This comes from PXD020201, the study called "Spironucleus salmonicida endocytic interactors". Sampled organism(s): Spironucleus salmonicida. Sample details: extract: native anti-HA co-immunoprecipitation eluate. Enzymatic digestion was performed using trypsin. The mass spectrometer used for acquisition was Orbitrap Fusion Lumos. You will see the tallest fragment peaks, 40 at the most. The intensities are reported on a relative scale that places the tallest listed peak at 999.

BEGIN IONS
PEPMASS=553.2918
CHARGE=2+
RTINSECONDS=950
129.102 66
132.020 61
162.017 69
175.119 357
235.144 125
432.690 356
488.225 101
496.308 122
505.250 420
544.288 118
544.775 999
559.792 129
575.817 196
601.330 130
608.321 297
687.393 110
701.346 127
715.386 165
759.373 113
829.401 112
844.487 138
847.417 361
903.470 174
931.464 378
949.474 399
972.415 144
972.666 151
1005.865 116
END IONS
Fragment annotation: 175.119 (y1+ +R), 601.330 (y5+), 949.474 (y8+ +GYQ), 505.250 (b4+), 715.386 (b6+ +PI), 931.464 (b8+ +SE), 488.225 (b4-NH3+), 687.393 (a6+), 903.470 (a8+), 544.288 (p-H2O++), 544.775 (p-NH3++)
Proposed peptide: RGYQPISER - 98%
Mods: none | Elemental formula: C47H76N16O15 | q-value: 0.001 | Source protein: Dynein heavy chain (SS50377_14661, V6LX80) | Taxon: Spironucleus salmonicida | Neutral mass: 1104.569 Da | Residues the ladder does not order: G2-Q4, P5-I6, S7-E8